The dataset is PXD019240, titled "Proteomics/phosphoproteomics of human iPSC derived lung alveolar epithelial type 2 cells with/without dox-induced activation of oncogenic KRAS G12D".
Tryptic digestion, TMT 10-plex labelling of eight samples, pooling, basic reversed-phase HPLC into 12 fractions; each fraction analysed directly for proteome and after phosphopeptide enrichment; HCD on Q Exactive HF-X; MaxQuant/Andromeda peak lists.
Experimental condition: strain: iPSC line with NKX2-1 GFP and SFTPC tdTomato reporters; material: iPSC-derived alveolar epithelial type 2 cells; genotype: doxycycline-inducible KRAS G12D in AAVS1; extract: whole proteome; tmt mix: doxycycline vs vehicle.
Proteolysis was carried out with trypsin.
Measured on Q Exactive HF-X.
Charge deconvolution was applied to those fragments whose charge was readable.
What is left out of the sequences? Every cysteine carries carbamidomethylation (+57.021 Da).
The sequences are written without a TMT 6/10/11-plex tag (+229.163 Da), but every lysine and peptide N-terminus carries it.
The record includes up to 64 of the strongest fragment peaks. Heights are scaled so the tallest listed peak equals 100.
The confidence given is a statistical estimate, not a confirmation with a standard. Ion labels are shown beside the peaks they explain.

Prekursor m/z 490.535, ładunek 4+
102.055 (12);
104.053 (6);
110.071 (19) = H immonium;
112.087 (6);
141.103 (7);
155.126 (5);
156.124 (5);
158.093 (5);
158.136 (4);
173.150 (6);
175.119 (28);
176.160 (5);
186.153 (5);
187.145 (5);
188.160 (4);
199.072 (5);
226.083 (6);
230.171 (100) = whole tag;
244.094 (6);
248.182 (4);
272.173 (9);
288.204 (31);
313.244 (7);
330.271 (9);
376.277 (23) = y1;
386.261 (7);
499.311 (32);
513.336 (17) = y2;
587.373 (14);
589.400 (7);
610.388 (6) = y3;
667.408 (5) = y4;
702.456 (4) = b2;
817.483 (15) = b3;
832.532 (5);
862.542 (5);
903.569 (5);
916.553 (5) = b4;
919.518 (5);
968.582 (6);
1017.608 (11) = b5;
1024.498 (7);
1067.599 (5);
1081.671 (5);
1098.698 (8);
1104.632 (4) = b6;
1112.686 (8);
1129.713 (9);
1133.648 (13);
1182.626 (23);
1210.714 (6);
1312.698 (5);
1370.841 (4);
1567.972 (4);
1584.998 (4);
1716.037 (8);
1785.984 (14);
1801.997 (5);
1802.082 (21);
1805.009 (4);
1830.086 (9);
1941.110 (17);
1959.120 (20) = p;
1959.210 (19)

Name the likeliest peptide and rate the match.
{"KDDVTSSTGPHK": "very high"}